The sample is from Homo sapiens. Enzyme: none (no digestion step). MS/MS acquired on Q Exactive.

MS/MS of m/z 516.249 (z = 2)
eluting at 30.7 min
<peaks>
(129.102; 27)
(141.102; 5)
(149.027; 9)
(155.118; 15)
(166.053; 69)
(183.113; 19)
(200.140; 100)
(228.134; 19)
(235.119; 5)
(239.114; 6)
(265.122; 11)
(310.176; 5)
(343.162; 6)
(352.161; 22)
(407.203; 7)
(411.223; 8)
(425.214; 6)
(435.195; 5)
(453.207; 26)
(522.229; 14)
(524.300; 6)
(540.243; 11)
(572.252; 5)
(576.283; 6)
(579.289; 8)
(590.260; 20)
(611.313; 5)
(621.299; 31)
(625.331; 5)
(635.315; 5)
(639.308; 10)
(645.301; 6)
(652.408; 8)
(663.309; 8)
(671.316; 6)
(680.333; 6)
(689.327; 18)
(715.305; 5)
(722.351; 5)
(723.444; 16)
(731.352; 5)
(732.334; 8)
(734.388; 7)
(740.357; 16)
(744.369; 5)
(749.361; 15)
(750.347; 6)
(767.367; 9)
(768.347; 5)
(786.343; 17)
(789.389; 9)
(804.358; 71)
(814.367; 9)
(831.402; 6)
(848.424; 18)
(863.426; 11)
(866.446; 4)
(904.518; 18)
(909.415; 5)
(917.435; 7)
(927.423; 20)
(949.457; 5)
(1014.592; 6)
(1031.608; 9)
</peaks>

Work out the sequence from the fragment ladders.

Converting the precursor at m/z 516.249 (2+) to neutral mass gives 1030.483 Da.

The y ladder begins at 19.018 (water plus a proton) and is read from the C-terminus:
y1 166.053: +147.035 = M(+15.99)
y2 265.122: +99.069 = V
y4 453.207: +188.085 = tentatively S + T, order unknown
y5 590.260: +137.053 = H
y6 689.327: +99.067 = V
y7 804.358: +115.031 = D
y8 917.435: +113.077 = L/I
Final y -> MH+: 114.06 = N

b ions read from the N-terminal end; the starting point is a proton (1.007):
b2 228.134: +227.127 = tentatively A + R, or L/I + N, or Q + V, order unknown
b3 343.162: +115.028 = D
b5 579.289: +236.127 = tentatively H + V, order unknown
b6 680.333: +101.044 = T
b7 767.367: +87.034 = S
b8 866.446: +99.079 = V
Delta (MH+ - H2O - last b): 147.03 = M(+15.99)

For the matched peptide, NLDVHTSVM(+15.99), the calculated mass is 1030.475 Da. These steps cannot tell L from I.

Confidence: 0.99
Ion assignments: 166.053 -> y1, 200.140 -> a2, 228.134 -> b2, 239.114 -> int. HT, 265.122 -> y2, 343.162 -> b3, 352.161 -> int. DVH, 425.214 -> b8-NH3(2+), 435.195 -> y4-H2O, 453.207 -> y4, 572.252 -> y5-H2O, 579.289 -> b5, 590.260 -> y5, 625.331 -> y6-CH4SO, 663.309 -> b6-NH3, 671.316 -> y6-H2O, 680.333 -> b6, 689.327 -> y6, 740.357 -> y7-CH4SO, 749.361 -> b7-H2O, 750.347 -> b7-NH3, 767.367 -> b7, 786.343 -> y7-H2O, 804.358 -> y7, 848.424 -> b8-H2O, 866.446 -> b8, 917.435 -> y8